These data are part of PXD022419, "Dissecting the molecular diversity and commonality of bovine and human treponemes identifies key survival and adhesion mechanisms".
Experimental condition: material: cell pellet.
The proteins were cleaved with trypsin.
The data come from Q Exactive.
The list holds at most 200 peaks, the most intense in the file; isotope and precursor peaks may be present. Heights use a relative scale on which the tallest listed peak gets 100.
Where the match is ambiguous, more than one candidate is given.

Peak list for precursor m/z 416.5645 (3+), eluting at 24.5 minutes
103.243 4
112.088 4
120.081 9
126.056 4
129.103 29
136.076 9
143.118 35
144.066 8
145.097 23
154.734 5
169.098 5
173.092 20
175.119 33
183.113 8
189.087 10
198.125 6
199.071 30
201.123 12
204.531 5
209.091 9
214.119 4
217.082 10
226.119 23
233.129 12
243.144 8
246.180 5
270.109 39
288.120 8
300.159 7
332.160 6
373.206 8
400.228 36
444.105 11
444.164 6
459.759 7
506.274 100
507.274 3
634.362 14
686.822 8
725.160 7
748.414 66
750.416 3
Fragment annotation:
175.119	y_1 +R
506.274	y_4 +PAY
634.362	y_5 +K
748.414	y_6 +N
459.759	y_8(2+) +AV
201.123	a_2
270.109	internal DTA-18
288.120	internal DTA
332.160	internal PAY
112.088	R-17 immonium
136.076	Y immonium
507.274	y_4 iso1
Interpretation: IDTAVNKPAYR (99%)
Molecular formula: C55H90N16O17
Precursor mass error: +3.7 ppm
Bond coverage: 5 of 10
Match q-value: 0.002
Protein match: Extracellular solute-binding protein (HMPREF9195_01129, A0AA87NQK7)
Neutral mass: 1246.672 Da